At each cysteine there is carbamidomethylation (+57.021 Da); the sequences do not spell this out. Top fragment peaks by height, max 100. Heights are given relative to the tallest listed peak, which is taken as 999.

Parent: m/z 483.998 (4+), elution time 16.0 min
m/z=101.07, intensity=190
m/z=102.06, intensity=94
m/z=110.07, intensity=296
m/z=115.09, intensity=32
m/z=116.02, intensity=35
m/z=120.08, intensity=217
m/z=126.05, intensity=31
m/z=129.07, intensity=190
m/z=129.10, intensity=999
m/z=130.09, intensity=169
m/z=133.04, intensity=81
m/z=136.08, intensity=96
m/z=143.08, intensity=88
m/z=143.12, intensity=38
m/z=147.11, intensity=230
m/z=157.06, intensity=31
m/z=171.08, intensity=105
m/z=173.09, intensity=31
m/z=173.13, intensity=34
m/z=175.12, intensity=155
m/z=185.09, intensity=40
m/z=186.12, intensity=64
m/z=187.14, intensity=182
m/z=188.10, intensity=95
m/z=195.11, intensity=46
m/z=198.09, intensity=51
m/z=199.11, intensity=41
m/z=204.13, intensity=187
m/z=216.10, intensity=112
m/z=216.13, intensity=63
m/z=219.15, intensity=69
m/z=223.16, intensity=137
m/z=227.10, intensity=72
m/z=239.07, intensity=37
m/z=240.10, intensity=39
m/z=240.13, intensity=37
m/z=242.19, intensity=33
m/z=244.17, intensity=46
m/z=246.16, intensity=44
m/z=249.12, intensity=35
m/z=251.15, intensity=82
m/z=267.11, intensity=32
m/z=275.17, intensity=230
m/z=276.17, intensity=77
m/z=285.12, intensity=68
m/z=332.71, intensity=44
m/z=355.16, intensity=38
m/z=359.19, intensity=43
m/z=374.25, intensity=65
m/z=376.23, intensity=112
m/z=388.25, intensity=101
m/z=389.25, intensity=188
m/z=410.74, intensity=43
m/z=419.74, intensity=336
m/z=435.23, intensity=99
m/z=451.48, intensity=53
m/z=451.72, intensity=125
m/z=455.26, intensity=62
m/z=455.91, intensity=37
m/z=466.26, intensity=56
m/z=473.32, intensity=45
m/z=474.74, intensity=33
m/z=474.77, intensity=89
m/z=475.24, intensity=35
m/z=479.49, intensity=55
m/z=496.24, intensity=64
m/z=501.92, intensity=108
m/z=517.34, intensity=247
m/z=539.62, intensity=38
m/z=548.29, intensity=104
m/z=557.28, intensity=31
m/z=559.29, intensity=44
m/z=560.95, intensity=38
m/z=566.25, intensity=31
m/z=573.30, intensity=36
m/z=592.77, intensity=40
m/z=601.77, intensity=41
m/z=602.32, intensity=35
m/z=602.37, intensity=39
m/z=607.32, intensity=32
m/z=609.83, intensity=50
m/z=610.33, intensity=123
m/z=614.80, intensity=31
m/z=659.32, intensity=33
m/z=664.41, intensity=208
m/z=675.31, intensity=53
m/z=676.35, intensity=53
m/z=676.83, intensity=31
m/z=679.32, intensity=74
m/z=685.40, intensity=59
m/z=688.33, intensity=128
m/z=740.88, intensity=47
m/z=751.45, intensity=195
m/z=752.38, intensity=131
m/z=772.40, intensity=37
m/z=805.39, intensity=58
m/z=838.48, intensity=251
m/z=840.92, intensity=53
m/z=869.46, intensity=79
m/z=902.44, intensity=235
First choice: NTTIKEESKPEQCLAGK
Reliability: 99%
Molecular formula: C80H137N23O30S
Theoretical neutral mass: 1931.9622 Da
Cleavages seen: 13 of 16
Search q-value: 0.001
Taxon: Homo sapiens
Neutral mass: 1931.963 Da
Fragment assignments: imm Q (101.07); imm E (102.06); y1-H2O (129.10); y1-NH3 (130.09); imm C(cam) (133.04); y1 (147.11); y2-H2O (186.12); a2 (188.10); b2-H2O (198.09); y2 (204.13); b2 (216.10); y3 (275.17); int PEQ (355.16); y4 (388.25); y8++ (451.72); prec-H2O++++ (479.49); y13+++ (501.92); y14+++ (539.62); y5 (548.29); y10++ (559.29); y15+++ (573.30); y11-H2O++ (614.80); y6-NH3 (659.32); y6 (676.35); y12-H2O++ (679.32); y12++ (688.33); y13++ (752.38); y7 (805.39); y8 (902.44)

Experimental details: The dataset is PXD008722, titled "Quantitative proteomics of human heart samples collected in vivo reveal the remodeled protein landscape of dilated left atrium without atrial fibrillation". The biological source of the sample is Homo sapiens. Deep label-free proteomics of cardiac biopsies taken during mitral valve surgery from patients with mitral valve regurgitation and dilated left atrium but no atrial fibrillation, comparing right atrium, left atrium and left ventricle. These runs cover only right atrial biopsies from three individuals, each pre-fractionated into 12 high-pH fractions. Sample details: material: right atrium biopsy; clinical group: mitral valve regurgitation; fraction: 2. Digested with trypsin. For these measurements the instrument was Q Exactive and fragmentation was done by HCD.